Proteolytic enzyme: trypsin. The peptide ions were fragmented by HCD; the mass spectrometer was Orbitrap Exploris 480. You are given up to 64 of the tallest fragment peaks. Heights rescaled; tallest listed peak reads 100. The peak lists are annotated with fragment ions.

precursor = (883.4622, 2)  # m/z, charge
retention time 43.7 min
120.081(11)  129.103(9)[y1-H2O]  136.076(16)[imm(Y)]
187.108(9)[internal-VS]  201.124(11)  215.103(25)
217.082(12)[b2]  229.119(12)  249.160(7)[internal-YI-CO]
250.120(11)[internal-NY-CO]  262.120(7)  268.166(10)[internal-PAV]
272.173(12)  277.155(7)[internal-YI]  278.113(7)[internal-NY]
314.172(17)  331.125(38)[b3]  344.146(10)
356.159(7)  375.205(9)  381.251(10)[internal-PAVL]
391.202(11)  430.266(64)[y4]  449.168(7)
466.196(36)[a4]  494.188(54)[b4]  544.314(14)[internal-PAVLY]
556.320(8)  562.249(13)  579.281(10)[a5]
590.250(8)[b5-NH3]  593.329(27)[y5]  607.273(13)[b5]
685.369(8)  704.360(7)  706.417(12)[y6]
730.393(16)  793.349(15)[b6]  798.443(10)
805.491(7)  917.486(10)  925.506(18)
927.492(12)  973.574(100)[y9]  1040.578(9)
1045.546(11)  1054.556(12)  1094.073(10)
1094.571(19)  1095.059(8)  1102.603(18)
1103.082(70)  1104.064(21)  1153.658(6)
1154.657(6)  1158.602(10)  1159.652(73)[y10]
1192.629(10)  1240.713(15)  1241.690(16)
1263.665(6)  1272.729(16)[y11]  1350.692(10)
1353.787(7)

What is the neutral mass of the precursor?
The value is 1764.910 Da, the product of (m/z − 1.00728) and 2.

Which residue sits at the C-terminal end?
K = lysine.

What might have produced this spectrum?
* TDNYIWPAVLYPVSK (0.99)